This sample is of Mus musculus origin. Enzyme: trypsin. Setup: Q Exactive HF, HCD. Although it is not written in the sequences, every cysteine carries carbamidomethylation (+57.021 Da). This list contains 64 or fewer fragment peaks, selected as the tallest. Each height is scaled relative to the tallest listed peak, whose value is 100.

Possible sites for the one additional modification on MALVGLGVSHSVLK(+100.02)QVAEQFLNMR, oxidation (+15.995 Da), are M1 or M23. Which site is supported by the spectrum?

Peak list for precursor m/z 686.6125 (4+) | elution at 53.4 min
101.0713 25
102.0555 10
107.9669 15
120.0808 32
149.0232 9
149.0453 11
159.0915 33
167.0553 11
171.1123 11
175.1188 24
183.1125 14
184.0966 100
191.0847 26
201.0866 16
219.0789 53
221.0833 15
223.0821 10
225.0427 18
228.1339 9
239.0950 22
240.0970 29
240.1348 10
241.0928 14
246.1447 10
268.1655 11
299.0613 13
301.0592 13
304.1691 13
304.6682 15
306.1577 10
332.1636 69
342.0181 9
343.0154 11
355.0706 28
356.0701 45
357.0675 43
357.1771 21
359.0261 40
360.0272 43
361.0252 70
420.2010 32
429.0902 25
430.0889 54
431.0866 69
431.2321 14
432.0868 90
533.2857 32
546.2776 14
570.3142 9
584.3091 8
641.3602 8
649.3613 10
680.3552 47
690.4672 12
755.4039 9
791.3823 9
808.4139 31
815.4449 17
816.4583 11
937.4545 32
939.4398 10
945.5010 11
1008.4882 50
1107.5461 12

Modified at M1: M(+15.99)ALVGLGVSHSVLK(+100.02)QVAEQFLNMR. The assignment to M1 agrees with b2 at 219.0789, b3 at 332.1636 and y8 at 1008.4882, while the assignment to M23 does not.

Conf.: high, 99%
Interpreted peaks: 175.12 is y1, 306.16 is y2, 420.20 is y3, 533.29 is y4, 680.36 is y5, 808.41 is y6, 937.45 is y7, 1008.49 is y8, 1107.55 is y9, 219.08 is b2, 332.16 is b3, 431.23 is b4, 584.31 is b12²⁺, 791.38 is y6-NH3, 268.17 is b3-CH4SO, 191.08 is a2, 304.17 is a3, 228.13 is int GLG, 101.07 is imm Q, 102.06 is imm E, 120.08 is imm F